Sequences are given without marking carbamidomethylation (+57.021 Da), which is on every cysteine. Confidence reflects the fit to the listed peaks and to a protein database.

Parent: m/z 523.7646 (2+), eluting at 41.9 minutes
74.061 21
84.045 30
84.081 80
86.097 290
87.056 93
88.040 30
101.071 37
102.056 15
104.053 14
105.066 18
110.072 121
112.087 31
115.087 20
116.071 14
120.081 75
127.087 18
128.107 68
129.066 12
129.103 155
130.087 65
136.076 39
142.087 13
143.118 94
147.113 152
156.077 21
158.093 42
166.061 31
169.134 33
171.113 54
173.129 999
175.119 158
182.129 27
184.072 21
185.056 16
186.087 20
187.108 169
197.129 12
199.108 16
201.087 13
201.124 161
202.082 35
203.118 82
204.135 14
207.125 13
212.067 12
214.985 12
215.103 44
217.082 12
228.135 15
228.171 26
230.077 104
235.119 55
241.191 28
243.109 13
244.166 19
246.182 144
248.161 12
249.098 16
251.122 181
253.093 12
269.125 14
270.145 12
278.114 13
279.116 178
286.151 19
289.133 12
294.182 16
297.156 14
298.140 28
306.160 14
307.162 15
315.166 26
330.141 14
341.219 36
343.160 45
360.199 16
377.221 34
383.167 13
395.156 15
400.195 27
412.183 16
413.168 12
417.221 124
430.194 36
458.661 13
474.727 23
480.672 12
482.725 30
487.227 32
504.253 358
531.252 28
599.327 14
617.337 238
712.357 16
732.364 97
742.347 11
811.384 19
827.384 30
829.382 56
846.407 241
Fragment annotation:
y1 +R: 175.119
y3 +GQ: 360.199
y4 +G: 417.221
y5 +S: 504.253
y6 +L: 617.337
y7 +D: 732.364
y8 +N: 846.407
b2 +SI: 201.124
b3 +N: 315.166
b4 +D: 430.194
y1-NH3: 158.093
y2-NH3: 286.151
y4-NH3: 400.195
y5-NH3: 487.227
y6-H2O: 599.327
y8-NH3: 829.382
b3-H2O: 297.156
b3-NH3: 298.140
b4-H2O: 412.183
b4-NH3: 413.168
a2: 173.129
internal SGG-H2O: 184.072
internal GQ: 186.087
internal SGG: 202.082
internal IN: 228.135
internal ND: 230.077
internal GGQ: 243.109
internal SGGQ: 330.141
internal IND: 343.160
immonium Q-NH3: 84.045
immonium L/I: 86.097
immonium N: 87.056
immonium D: 88.040
immonium Q: 101.071
immonium R-NH3: 112.087
Candidate: SINDLSGGQR - secure, 99%
Modified residues: none | Chemical formula: C41H71N15O17 | Calculated mass: 1045.5152 Da | Precursor error: -0.6 ppm | Intensity explained: 57% | Cleavages seen: 7 of 9 | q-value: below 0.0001 | Residues whose order the peaks leave open: S1-I2, G8-Q9

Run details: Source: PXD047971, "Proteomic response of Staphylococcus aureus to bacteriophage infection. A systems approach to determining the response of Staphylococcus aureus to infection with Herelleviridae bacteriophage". Sample source (organism): Staphylococcus aureus. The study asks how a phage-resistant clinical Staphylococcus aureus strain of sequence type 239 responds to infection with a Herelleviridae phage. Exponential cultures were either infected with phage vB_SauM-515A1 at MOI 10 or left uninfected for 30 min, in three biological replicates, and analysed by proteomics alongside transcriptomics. The sample was digested using trypsin. Acquisition was done on Q Exactive HF.